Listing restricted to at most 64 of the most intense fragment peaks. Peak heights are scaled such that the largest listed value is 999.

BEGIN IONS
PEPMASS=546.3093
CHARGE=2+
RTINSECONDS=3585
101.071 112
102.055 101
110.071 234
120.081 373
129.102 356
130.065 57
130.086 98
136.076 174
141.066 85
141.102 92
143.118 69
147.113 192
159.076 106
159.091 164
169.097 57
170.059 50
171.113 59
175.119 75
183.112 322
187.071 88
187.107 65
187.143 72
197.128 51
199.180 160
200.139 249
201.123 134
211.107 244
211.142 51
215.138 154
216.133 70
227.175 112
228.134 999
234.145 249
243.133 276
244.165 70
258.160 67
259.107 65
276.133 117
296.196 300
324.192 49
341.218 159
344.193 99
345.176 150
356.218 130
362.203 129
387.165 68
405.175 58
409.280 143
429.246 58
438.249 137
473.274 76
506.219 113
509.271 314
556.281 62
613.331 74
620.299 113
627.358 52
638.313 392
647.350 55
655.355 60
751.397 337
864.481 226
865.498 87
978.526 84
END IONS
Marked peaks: [(228.134, "b2"), (638.313, "y5"), (120.081, "imm. F"), (129.102, "y1-H2O"), (751.397, "y6"), (509.271, "y4"), (243.133, "internal LE"), (234.145, "y2"), (200.139, "a2"), (211.107, "b2-NH3"), (864.481, "y7"), (147.113, "y1"), (199.180, "internal LL-CO"), (341.218, "b3"), (215.138, "internal LE-CO"), (345.176, "y3-NH3"), (356.218, "internal LLE"), (362.203, "y3"), (276.133, "internal FQ"), (620.299, "y5-H2O"), (227.175, "internal LL"), (101.071, "imm. Q"), (102.055, "imm. E"), (344.193, "y3-H2O"), (130.086, "y1-NH3"), (978.526, "y8"), (216.133, "y2-H2O"), (387.165, "internal EFQ-H2O"), (405.175, "internal EFQ"), (324.192, "b3-NH3")]
Possible identities:
- LNLLEFQSK	0.99
Mods: none; Mass error: +1.6 ppm; Cleavages seen: 8 of 8; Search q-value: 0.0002; Organism: Drosophila melanogaster; Measured neutral mass: 1090.604 Da; Specificity: one end was not made by the enzyme

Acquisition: Sample source (organism): Drosophila melanogaster. The enzyme used for digestion was trypsin. The peptide ions were fragmented by HCD; the mass spectrometer was Q Exactive.